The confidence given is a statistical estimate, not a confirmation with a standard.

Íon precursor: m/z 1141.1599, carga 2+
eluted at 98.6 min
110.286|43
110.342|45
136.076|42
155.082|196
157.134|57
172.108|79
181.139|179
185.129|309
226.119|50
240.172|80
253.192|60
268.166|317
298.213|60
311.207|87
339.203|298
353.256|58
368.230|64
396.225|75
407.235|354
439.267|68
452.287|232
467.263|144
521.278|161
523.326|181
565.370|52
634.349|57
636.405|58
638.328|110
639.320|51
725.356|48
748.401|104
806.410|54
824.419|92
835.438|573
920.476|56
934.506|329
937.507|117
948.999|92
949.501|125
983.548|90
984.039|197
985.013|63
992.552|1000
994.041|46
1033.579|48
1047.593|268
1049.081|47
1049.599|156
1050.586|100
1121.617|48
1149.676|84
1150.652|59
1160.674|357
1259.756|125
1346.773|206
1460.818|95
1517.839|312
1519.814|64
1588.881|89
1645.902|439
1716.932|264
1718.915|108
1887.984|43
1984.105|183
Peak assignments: 155.082 internal-PG, 157.134 a2+, 181.139 y1+, 185.129 b2+, 268.166 internal-IPG, 298.213 b3+, 339.203 internal-AIPG, 396.225 internal-PGLAG, 407.235 y3+, 452.287 b5+, 467.263 internal-PGLAGA, 521.278 y4+, 565.370 b6+, 636.405 b7+, 748.401 y6+, 835.438 y7+, 934.506 y8+, 983.548 y20-H2O++, 984.039 y20-NH3++, 992.552 y20++, 1047.593 y9+, 1160.674 y10+, 1346.773 y12+, 1460.818 y13+, 1517.839 y14+, 1588.881 y15+, 1645.902 y16+, 1716.932 y17+, 1984.105 y20+
Putative IDs:
- IAIPGLAGAGNSVLLVSNLNPER[Label:13C(6)] [0.90]
PTMs: a heavy SILAC label on R23 | Chemical formula: C94[13C]6H171N29O31 | Calculated monoisotopic mass: 2280.2897 Da | Error: +6.8 ppm | Backbone bonds with an ion: 17 of 22 | Organism: Homo sapiens | Observed mass: 2280.305 Da | Residues whose order the peaks leave open: I1-A2, P4-G5, S12-V13, N18-L19, P21-E22

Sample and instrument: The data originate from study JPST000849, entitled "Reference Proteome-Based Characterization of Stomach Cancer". Sample origin: Homo sapiens. Sample conditions: strain: SNU-1; material: cells; health: stomach cancer; fraction: fraction 7. Proteolytic enzyme: trypsin. Run on Q Exactive, fragmented with HCD.